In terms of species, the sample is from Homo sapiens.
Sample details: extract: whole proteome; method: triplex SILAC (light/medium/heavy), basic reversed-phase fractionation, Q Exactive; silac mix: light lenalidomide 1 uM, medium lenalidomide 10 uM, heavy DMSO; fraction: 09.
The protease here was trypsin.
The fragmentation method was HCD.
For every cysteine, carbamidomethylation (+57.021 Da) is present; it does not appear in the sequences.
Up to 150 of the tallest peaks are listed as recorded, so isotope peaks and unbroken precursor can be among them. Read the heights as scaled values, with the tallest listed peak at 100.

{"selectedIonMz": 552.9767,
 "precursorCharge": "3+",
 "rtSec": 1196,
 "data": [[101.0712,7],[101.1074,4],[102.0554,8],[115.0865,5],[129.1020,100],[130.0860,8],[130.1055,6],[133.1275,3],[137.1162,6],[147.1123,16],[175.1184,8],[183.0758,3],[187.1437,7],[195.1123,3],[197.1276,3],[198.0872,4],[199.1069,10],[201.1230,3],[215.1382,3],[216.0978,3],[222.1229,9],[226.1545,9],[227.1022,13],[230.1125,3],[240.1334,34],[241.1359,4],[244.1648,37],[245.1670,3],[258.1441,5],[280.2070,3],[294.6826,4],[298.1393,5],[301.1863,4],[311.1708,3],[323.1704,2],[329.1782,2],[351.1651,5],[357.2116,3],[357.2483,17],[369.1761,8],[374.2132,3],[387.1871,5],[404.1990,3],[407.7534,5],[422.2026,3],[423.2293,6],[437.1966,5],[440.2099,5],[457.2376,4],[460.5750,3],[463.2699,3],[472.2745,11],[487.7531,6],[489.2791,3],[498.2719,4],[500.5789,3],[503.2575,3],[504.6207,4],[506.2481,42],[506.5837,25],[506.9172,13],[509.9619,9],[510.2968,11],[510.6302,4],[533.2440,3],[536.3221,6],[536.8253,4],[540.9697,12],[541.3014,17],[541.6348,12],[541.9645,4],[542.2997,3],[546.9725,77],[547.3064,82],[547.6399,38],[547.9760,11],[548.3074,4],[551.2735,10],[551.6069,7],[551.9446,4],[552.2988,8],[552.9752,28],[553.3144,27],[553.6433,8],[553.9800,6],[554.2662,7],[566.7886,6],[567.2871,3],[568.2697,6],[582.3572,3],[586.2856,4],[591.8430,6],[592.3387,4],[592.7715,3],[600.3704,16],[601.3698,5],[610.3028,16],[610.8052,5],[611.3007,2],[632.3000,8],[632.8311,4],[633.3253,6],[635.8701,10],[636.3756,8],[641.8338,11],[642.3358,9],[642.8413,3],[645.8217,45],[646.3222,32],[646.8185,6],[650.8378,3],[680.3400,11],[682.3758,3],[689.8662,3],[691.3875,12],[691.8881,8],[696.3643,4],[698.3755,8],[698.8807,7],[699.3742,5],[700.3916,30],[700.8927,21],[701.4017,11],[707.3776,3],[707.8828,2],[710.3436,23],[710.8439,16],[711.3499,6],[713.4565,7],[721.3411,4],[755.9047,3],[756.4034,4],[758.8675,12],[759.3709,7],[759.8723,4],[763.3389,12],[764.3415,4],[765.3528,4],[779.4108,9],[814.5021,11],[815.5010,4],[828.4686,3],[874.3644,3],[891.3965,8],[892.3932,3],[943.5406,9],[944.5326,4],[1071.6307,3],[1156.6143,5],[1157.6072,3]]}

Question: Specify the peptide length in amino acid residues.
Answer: 14 amino acid residues.

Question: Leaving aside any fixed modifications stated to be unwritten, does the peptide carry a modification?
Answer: Negative.

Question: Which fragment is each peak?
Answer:
147.1123 y(1) +K
244.1648 y(2) +P
357.2483 y(3) +L
472.2745 y(4) +D
600.3704 y(5) +K
713.4565 y(6) +I
814.5021 y(7) +T
407.7534 y(7)++
943.5406 y(8) +E
1071.6307 y(9) +K
536.3221 y(9)++
635.8701 y(11)++ +AQ
700.3916 y(12)++ +E
509.9619 y(13)+++ +K
258.1441 b(2) +EK
387.1871 b(3) +E
586.2856 b(5) +AQ
650.8378 b(11)++
707.3776 b(12)++ +L
755.9047 b(13)++ +P
129.1020 y(1)-H2O
130.0860 y(1)-NH3
226.1545 y(2)-H2O
582.3572 y(5)-H2O
463.2699 y(8)-H2O++
591.8430 y(10)-NH3++
691.3875 y(12)-H2O++
240.1334 b(2)-H2O
369.1761 b(3)-H2O
440.2099 b(4)-H2O
568.2697 b(5)-H2O
696.3643 b(6)-H2O
641.8338 b(11)-H2O++
698.3755 b(12)-H2O++
102.0554 a(1)
546.9725 prec-H2O+++
552.9752 prec+++
187.1437 TI-CO internal
197.1276 TI-H2O internal
215.1382 TI internal
311.1708 KEA-H2O internal
329.1782 KEA internal
357.2116 IKD internal
457.2376 KEAQ internal
101.0712 imm(Q)
101.1074 imm(K)
130.1055 y(1)-H2O isotope
241.1359 b(2)-H2O isotope
245.1670 y(2) isotope
510.2968 y(13)+++ isotope
510.6302 y(13)+++ 2nd isotope
536.8253 y(9)++ isotope
547.3064 prec-H2O+++ isotope
547.6399 prec-H2O+++ 2nd isotope
547.9760 prec-H2O+++ 3rd isotope
553.3144 prec+++ isotope
601.3698 y(5) isotope
636.3756 y(11)++ isotope
642.3358 b(11)-H2O++ isotope
642.8413 b(11)-H2O++ 2nd isotope
691.8881 y(12)-H2O++ isotope
698.8807 b(12)-H2O++ isotope
700.8927 y(12)++ isotope
707.8828 b(12)++ isotope
756.4034 b(13)++ isotope
815.5010 y(7) isotope

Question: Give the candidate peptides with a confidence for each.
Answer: EKEAQKETIKDLPK
ID confidence: very strong, 99%